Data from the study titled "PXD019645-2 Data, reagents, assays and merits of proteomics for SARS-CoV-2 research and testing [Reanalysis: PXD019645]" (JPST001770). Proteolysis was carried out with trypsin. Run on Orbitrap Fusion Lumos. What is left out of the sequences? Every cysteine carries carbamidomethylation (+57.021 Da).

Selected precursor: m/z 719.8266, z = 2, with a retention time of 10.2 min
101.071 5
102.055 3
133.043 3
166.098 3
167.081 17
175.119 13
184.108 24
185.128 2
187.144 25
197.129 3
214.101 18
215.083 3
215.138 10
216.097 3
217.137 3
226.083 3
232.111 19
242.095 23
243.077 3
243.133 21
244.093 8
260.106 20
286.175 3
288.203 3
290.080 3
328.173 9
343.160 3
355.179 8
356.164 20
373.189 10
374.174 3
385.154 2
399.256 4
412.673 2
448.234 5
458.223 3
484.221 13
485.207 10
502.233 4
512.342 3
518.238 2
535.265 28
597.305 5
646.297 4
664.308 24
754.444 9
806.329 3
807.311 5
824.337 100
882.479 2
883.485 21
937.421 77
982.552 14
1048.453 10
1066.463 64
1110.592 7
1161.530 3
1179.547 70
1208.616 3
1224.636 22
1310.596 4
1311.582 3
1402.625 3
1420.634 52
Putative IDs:
#1 QMLEICESCIR, secure
Mods: only the fixed ones
Formula: C57H99N17O20S3
Calculated monoisotopic mass: 1437.6414 Da
Share of listed intensity explained: 68%
Bonds covered: 10 of 10
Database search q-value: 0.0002
Precursor neutral mass: 1437.639 Da
Identified fragments:
101.07  a1
102.06  immonium E
133.04  immonium C(cam)
175.12  y1
215.14  internal LE-CO
232.11  a2
242.10  b2-H2O
243.08  b2-NH3
243.13  internal LE
260.11  b2
288.20  y2
290.08  internal CE
355.18  b3-H2O
356.16  b3-NH3
373.19  b3
374.17  internal MLE
412.67  y6++
448.23  y3
484.22  b4-H2O
485.21  b4-NH3
502.23  b4
518.24  y4-NH3
535.27  y4
597.31  b5-H2O
646.30  y5-H2O
664.31  y5
806.33  y6-H2O
807.31  y6-NH3
824.34  y6
937.42  y7
1048.45  y8-H2O
1066.46  y8
1161.53  y9-H2O
1179.55  y9
1310.60  y10